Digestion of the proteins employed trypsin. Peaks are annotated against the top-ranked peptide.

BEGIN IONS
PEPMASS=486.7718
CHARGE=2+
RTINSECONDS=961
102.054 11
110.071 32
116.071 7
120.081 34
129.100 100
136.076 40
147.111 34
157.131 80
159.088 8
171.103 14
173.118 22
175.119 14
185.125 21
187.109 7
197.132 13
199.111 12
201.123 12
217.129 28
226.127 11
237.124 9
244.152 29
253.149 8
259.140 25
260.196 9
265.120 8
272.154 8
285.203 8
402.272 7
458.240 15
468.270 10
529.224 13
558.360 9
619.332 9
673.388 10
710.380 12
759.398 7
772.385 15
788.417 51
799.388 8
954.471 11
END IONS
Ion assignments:
147.111	y1+
260.196	y2+
402.272	y4+
558.360	y6+
673.388	y7+
788.417	y8+
185.125	b2+
129.100	y1-H2O+
157.131	a2+
Sequences that fit:
1) AIDDGVAAIK (secure)
Mods: none
Formula: C42H73N11O15
Precursor error: +0.3 ppm
Neutral mass: 971.529 Da
Residues whose order the peaks leave open: A1-I2, G5-V6